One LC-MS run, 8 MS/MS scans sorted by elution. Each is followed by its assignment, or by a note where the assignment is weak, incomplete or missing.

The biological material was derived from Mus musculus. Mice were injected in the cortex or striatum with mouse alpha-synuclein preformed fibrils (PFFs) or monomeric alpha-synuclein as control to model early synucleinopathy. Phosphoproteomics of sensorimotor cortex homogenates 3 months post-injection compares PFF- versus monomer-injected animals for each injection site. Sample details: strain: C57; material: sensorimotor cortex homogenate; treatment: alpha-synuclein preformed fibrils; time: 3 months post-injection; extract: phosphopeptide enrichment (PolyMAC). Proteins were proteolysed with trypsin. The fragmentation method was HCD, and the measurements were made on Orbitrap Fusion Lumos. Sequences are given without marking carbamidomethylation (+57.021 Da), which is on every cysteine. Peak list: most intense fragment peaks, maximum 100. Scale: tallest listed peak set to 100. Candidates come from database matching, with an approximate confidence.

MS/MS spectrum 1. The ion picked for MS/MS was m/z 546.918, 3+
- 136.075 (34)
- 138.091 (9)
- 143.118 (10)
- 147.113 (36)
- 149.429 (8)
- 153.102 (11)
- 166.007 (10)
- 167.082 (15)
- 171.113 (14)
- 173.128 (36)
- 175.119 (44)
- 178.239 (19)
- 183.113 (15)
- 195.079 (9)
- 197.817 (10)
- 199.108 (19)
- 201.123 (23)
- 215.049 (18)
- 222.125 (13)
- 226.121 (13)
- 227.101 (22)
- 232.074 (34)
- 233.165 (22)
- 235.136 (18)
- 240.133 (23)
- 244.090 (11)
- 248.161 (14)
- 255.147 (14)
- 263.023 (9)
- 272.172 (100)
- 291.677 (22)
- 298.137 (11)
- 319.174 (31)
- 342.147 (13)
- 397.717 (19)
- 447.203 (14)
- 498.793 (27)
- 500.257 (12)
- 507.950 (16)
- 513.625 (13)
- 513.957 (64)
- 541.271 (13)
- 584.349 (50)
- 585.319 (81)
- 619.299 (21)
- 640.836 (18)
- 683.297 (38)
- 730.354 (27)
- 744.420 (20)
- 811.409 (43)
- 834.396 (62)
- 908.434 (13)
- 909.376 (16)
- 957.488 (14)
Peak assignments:
* 175.119 = y1
* 272.172 = y2
* 683.297 = y5
* 342.147 = y5 2+
* 909.376 = y7
* 232.074 = b2
* 730.354 = b6
* 255.147 = y2-NH3
* 585.319 = y5-H3PO4
* 811.409 = y7-H3PO4
Best candidate: ACLEKQPEPFS(+79.97)PR [fairly confident, 90%]
PTMs: phosphorylation on S11
Calculated mass: 1637.7273 Da
Cleavages seen: 5 of 12
Neutral mass: 1637.732 Da

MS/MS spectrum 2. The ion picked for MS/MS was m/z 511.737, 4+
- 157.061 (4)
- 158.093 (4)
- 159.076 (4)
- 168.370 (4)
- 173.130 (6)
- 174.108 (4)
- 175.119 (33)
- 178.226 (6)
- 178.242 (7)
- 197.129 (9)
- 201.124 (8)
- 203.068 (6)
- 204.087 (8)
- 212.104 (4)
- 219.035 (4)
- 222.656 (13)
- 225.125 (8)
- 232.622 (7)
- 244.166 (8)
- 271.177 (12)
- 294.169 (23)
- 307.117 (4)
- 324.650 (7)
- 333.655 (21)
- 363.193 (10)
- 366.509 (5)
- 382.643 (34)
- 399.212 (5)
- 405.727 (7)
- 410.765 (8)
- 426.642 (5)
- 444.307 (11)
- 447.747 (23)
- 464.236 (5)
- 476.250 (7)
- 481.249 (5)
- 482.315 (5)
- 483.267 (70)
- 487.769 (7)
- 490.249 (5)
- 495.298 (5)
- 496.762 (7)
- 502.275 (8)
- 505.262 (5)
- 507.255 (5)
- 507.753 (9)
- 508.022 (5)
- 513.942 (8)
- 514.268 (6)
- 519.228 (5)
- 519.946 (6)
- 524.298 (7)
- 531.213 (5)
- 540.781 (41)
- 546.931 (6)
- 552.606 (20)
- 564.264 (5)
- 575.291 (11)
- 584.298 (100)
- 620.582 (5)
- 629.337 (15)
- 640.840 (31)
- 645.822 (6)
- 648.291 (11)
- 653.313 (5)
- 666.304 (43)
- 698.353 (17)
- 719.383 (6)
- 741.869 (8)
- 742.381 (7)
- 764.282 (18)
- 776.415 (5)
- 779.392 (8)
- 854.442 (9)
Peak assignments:
* 175.119 = y1
* 444.307 = y3
* 222.656 = y3 2+
* 447.747 = y7 2+
* 483.267 = y8 2+
* 540.781 = y9 2+
* 584.298 = y10 2+
* 640.840 = y11 2+
* 698.353 = y12 2+
* 741.869 = y13 2+
* 294.169 = b2
* 764.282 = b6
* 382.643 = b6 2+
* 158.093 = y1-NH3
* 629.337 = y5-NH3
* 776.415 = y6-NH3
* 575.291 = y10-H2O 2+
* 363.193 = b3-H3PO4
* 464.236 = b4-H3PO4
* 232.622 = b4-H3PO4 2+
* 666.304 = b6-H3PO4
* 333.655 = b6-H3PO4 2+
* 779.392 = b7-H3PO4
* 531.213 = b9-H2O 2+
* 173.130 = int(LS-CO)
* 201.124 = int(LS)
* 203.068 = int(SD)
Best candidate: RHS(+79.97)TSDLSDATFSDIRR [leaning, 75%] / RHST(+79.97)SDLSDATFSDIRR [doubtful, 20%]
Positional isomers that this scan does not fully resolve.
Neutral mass: 2042.919 Da

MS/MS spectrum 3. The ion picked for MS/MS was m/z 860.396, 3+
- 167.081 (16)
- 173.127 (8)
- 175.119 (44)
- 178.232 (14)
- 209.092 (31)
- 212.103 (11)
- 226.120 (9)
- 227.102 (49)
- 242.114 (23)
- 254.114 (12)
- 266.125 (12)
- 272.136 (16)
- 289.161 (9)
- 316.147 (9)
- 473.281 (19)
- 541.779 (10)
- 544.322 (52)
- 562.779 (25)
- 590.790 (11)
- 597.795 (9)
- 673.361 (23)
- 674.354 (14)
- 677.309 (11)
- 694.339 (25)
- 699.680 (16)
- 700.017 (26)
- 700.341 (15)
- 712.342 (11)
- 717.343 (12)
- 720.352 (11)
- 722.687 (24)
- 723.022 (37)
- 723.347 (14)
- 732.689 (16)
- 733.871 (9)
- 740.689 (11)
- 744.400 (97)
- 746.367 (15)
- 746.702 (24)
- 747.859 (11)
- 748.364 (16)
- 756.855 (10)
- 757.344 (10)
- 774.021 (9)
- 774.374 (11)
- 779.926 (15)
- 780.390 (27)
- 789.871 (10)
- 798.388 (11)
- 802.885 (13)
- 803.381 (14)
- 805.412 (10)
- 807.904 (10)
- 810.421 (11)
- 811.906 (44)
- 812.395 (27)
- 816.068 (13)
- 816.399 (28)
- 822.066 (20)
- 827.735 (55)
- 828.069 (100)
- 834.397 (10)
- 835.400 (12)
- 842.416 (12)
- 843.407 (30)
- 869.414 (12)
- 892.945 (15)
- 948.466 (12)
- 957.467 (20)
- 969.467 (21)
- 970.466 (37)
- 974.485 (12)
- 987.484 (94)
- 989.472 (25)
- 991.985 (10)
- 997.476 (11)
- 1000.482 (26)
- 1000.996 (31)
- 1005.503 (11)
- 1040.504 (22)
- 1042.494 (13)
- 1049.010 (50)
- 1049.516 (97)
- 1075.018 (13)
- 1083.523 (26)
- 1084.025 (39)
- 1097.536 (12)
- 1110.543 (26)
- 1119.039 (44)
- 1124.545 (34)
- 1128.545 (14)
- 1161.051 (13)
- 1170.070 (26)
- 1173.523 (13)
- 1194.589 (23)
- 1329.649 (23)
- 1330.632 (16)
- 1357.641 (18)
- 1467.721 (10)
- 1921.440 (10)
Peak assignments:
* 175.119 = y1
* 289.161 = y2
* 473.281 = y4
* 544.322 = y5
* 673.361 = y6
* 744.400 = y7
* 987.484 = y9
* 1124.545 = y10
* 562.779 = y10 2+
* 843.407 = y14 2+
* 892.945 = y15 2+
* 1000.482 = y17 2+
* 1049.010 = y18 2+
* 316.147 = b3
* 272.136 = y2-NH3
* 969.467 = y9-H2O
* 970.466 = y9-NH3
* 756.855 = y13-NH3 2+
* 834.397 = y14-H2O 2+
* 948.466 = y16-NH3 2+
* 991.985 = y17-NH3 2+
* 1040.504 = y18-NH3 2+
* 1083.523 = y19-H3PO4 2+
* 1119.039 = y20-H3PO4 2+
* 227.102 = b2-H2O
* 1194.589 = b11-H3PO4
* 597.795 = b11-H3PO4 2+
* 1357.641 = b12-H3PO4
* 747.859 = b13-H3PO4 2+
* 827.735 = precursor-H3PO4 3+
* 266.125 = int(HQ)
* 748.364 = b13-H3PO4 2+ iso1
* 828.069 = precursor-H3PO4 3+ iso1
* 1049.516 = y18 2+ iso1
* 1084.025 = y19-H3PO4 2+ iso1
Best candidate: (+42.01)-TTAS(+79.97)PSQVRQNYHQDAEAAINR [confident, 99%]
PTMs: acetylation on the N-terminus and phosphorylation on S4
Calculated mass: 2578.1562 Da
Cleavages seen: 13 of 21
Neutral mass: 2578.166 Da

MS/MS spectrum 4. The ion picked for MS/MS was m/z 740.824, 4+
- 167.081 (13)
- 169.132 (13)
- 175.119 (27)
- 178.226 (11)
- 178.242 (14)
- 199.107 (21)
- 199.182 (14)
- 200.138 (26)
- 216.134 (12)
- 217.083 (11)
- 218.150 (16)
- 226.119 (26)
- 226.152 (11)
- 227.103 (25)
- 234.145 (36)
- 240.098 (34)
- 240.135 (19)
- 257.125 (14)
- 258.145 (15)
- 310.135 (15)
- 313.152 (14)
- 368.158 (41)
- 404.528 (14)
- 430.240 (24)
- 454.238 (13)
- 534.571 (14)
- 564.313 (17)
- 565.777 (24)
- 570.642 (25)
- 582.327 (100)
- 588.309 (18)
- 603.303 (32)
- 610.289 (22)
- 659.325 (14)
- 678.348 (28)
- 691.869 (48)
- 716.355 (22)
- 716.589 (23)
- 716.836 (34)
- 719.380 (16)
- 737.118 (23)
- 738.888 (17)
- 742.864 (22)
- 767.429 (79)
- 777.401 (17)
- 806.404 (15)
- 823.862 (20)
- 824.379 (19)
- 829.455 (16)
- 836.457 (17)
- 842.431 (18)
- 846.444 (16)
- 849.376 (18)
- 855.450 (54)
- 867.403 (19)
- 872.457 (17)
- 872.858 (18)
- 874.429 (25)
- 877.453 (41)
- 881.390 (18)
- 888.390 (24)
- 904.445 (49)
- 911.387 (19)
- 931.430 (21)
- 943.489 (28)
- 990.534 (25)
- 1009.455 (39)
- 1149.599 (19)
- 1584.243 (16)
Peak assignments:
* 234.145 = y2
* 582.327 = y6
* 719.380 = y7
* 877.453 = y9
* 990.534 = y10
* 258.145 = b2
* 216.134 = y2-H2O
* 564.313 = y6-H2O
* 240.135 = b2-H2O
* 872.858 = b15-H3PO4 2+
Best candidate: KESLS(+79.97)ESRDLDGS(+79.97)YDQLTGHPPGPSK [doubtful, 15%] / KES(+79.97)LSESRDLDGS(+79.97)YDQLTGHPPGPSK [doubtful, 15%] / KESLSES(+79.97)RDLDGS(+79.97)YDQLTGHPPGPSK [doubtful, 10%] / KES(+79.97)LS(+79.97)ESRDLDGSYDQLTGHPPGPSK [doubtful, 10%]
Positional isomers that this scan does not fully resolve.
Neutral mass: 2959.267 Da

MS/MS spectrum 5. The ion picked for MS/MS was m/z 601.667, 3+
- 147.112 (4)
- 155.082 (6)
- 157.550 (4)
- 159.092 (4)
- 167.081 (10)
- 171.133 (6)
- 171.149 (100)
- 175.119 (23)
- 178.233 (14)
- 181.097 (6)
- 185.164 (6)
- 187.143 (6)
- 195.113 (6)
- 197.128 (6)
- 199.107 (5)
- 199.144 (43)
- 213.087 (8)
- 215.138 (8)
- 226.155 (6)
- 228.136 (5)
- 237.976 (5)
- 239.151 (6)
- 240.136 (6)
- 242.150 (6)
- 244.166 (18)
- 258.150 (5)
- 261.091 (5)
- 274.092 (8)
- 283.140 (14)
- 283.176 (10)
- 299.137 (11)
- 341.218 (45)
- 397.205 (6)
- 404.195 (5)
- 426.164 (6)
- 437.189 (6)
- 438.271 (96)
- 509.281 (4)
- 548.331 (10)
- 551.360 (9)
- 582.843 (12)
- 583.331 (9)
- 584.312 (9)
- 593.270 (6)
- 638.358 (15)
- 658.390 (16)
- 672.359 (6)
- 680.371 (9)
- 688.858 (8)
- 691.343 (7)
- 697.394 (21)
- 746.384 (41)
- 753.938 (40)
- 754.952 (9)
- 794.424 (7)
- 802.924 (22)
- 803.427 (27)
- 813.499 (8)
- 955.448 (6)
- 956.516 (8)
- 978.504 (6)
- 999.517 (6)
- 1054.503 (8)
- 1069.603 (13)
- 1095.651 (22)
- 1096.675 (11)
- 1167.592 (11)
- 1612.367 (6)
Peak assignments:
* 147.112 = y1
* 244.166 = y2
* 341.218 = y3
* 438.271 = y4
* 551.360 = y5
* 1095.651 = y10
* 548.331 = y10 2+
* 746.384 = y13 2+
* 802.924 = y14 2+
* 199.144 = b2
* 226.155 = y2-H2O
* 582.843 = y11-H3PO4 2+
* 697.394 = y13-H3PO4 2+
* 753.938 = y14-H3PO4 2+
* 171.149 = a2
* 155.082 = int(PG)
* 187.143 = int(IT-CO)
* 195.113 = int(PP)
* 197.128 = int(IT-H2O)
* 215.138 = int(IT)
* 283.176 = int(PGK)
* 658.390 = int(PGKYVL)
* 803.427 = y14 2+ iso1
Best candidate: VVITQS(+79.97)PGKYVLPPPK [confident, 99%]
PTMs: phosphorylation on S6
Calculated mass: 1801.9743 Da
Cleavages seen: 8 of 15
Neutral mass: 1801.979 Da

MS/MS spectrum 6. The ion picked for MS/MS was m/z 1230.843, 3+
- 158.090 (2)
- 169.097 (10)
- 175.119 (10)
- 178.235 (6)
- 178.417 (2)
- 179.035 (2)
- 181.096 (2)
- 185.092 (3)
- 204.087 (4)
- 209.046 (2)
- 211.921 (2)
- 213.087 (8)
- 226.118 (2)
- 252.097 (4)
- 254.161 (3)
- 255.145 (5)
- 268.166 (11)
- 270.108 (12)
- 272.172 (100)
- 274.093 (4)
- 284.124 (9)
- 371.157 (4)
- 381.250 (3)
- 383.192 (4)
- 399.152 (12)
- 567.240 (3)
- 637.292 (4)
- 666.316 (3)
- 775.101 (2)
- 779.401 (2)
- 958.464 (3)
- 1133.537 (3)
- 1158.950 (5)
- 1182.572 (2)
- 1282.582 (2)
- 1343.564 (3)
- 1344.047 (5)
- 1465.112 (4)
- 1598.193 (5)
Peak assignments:
* 175.119 = y1
* 272.172 = y2
* 637.292 = y5
* 213.087 = b2
* 270.108 = b3
* 399.152 = b4
* 567.240 = b6
* 666.316 = b7
* 779.401 = b8
* 158.090 = y1-NH3
* 254.161 = y2-H2O
* 255.145 = y2-NH3
* 1158.950 = y19-H3PO4 2+
* 252.097 = b3-H2O
* 185.092 = a2
* 371.157 = a4
* 169.097 = int(PA)
* 268.166 = int(PAV)
* 284.124 = int(PGE)
* 381.250 = int(PAVL)
Best candidate: DPGEPAVLEGPTLPCCYGRGEEES(+79.97)EEDSYDPR [leaning, 80%] / DPGEPAVLEGPTLPCCYGRGEEESEEDS(+79.97)YDPR [doubtful, 5%]
Positional isomers that this scan does not fully resolve.
Neutral mass: 3689.507 Da

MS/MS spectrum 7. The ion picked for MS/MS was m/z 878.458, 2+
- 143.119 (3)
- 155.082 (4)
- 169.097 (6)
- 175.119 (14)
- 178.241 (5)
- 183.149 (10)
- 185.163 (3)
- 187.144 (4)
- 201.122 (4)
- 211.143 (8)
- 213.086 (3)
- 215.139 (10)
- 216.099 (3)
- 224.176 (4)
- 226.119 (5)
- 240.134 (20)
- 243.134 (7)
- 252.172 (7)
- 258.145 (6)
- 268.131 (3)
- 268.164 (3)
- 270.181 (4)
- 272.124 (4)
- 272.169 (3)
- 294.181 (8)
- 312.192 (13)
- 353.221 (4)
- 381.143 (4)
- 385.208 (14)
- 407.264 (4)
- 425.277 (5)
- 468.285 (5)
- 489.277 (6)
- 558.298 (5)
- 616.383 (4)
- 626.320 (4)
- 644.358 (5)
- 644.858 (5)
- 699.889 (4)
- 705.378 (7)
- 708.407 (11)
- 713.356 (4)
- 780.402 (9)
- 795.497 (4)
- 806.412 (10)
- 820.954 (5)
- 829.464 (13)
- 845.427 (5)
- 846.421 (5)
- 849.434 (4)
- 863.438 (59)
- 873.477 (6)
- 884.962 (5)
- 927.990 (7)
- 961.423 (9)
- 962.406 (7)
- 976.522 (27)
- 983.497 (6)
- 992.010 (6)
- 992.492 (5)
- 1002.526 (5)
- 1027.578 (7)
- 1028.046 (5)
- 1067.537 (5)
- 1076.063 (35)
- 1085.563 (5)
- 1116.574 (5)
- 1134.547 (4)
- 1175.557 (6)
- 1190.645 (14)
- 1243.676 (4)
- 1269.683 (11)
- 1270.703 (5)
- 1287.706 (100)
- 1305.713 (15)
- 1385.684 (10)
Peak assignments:
* 175.119 = y1
* 489.277 = y4
* 961.423 = y8
* 1175.557 = y10
* 1385.684 = y12
* 243.134 = b2
* 468.285 = b4
* 795.497 = b7
* 558.298 = y5-H3PO4
* 705.378 = y6-H3PO4
* 806.412 = y7-H3PO4
* 863.438 = y8-H3PO4
* 976.522 = y9-H3PO4
* 1190.645 = y11-H3PO4
* 1287.706 = y12-H3PO4
* 644.358 = y12-H3PO4 2+
* 708.407 = y13-H3PO4 2+
* 353.221 = b3-H2O
* 215.139 = a2
* 829.464 = precursor-H3PO4 2+
* 183.149 = int(PL-CO)
* 211.143 = int(PL)
* 240.134 = int(EK-H2O)
* 258.145 = int(EK)
* 294.181 = int(PLT-H2O)
* 312.192 = int(PLT)
* 425.277 = int(PLTI)
* 644.858 = y12-H3PO4 2+ iso1
Best candidate: LEKPLTIGTFS(+79.97)LNSR [fairly confident, 90%] / LEKPLTIGTFSLNS(+79.97)R [doubtful, 5%]
Positional isomers that this scan does not fully resolve.
PTMs: phosphorylation on S11
Calculated mass: 1754.8968 Da
Cleavages seen: 7 of 14
Neutral mass: 1754.901 Da

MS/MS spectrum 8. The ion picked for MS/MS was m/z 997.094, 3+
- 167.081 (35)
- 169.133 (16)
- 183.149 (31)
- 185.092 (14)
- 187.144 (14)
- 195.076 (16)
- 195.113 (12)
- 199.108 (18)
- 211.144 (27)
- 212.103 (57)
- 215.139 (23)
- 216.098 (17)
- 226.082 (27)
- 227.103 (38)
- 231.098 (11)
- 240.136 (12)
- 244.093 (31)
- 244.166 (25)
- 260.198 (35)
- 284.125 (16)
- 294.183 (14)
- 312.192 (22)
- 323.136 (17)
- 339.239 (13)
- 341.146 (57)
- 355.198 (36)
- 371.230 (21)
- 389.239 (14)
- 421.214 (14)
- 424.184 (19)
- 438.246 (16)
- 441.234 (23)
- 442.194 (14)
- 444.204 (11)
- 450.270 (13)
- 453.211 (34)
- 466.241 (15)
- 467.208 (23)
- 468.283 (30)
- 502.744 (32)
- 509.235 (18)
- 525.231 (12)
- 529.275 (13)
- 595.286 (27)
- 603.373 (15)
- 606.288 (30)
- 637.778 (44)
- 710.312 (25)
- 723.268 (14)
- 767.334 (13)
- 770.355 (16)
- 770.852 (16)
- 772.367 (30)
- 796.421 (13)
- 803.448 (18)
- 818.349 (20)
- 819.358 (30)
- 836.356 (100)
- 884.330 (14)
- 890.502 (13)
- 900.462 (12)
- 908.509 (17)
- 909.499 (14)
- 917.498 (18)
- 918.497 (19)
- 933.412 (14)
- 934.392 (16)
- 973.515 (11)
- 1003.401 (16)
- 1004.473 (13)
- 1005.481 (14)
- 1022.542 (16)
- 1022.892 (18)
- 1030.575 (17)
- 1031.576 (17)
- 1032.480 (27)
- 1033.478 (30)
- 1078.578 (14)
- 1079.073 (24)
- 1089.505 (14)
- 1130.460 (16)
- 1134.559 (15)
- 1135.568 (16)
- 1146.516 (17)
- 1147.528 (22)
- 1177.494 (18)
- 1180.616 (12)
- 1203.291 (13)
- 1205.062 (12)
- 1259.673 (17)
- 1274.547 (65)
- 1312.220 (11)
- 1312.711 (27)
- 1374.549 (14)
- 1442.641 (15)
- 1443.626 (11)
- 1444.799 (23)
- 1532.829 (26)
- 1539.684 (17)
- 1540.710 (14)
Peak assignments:
* 244.166 = y2
* 1177.494 = y9
* 1274.547 = y10
* 637.778 = y10 2+
* 1442.641 = y12
* 1539.684 = y13
* 770.355 = y13 2+
* 770.852 = y13 2+ iso1
Best candidate: EAGPEPPPDAQPS(+79.97)PPPAPPSCWGCWPK [tentative, 60%]
Neutral mass: 2988.260 Da